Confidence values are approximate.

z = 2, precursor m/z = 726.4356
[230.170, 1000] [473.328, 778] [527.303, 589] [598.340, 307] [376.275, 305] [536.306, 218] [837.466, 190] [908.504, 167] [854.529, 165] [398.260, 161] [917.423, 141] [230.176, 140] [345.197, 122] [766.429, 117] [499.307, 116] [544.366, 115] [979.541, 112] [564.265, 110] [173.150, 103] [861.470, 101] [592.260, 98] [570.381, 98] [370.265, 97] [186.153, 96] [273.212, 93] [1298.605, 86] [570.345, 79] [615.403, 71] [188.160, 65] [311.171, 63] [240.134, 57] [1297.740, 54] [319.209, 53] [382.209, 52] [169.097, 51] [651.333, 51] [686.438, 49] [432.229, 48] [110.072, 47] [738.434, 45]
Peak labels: 376.275: y1, 473.328: y2, 544.366: y3, 615.403: y4, 686.438: y5, 854.529: y7, 398.260: b2, 527.303: b3, 598.340: b4, 766.429: b6, 837.466: b7, 908.504: b8, 979.541: b9, 370.265: a2, 499.307: a3, 570.345: a4, 738.434: a6, 169.097: int(AP), 240.134: int(APA), 311.171: int(APAA), 382.209: int(PAAAA), 230.170: intact tag
ID: (+229.16)-PAEAPAAAAPK(+229.16) (99%)
Modifications: a TMT 6/10/11-plex tag on the N-terminus and a TMT 6/10/11-plex tag on K11 | Calculated mass: 1450.8550 Da | Bonds covered: 8 of 10 | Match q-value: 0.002 | Protein match: Dihydrolipoyllysine-residue succinyltransferase component of 2-oxoglutarate dehydrogenase complex, mitochondrial (DLST, P36957) | Location: 155-165 | Protein's organism: Homo sapiens | Neutral mass: 1450.857 Da | Residues the ladder does not order: P1-A2, P5-A6

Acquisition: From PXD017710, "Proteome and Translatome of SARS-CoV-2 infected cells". The material is from Homo sapiens. Recorded for this sample: run type: fraction series; material: cells; fraction: 3. Peptides were produced with trypsin as the protease. Precursors were fragmented using HCD; instrument: Q Exactive HF.